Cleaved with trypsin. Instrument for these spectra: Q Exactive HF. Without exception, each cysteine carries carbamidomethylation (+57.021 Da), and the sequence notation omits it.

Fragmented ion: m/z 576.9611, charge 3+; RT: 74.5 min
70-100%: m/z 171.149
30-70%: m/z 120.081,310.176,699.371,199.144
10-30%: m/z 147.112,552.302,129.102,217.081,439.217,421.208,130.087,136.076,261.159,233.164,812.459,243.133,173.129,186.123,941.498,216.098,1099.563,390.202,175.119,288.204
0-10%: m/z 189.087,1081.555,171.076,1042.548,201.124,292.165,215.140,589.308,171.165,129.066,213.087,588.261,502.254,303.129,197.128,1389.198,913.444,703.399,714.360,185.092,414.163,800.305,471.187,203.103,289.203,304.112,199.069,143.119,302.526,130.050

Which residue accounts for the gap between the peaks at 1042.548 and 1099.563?
The residue mass of glycine (G) is 57.021, which matches the gap of 57.015.

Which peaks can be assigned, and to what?
mz,ion
147.112,y1
310.176,y2
439.217,y3
552.302,y4
699.371,y5
812.459,y6
941.498,y7
1042.548,y8
1099.563,y9
199.144,b2
502.254,b5
129.102,y1-H2O
130.087,y1-NH3
292.165,y2-H2O
421.208,y3-H2O
1081.555,y9-H2O
171.149,a2
173.129,int VT-CO
189.087,int TD-CO
199.069,int TD-H2O
201.124,int VT
215.140,int EL-CO
216.098,int SQ
217.081,int TD
233.164,int LF-CO
243.133,int EL
261.159,int LF
304.112,int TDS
390.202,int ELF
120.081,imm(F)
136.076,imm(Y)

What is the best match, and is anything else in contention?
VVTDSQGTELFLEYK
How sure: 0.99

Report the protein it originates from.
Large ribosomal subunit protein bL32 (rpmF, A0A147F742, Microbacterium testaceum), residues 48 to 62 (shared; other genes: 1).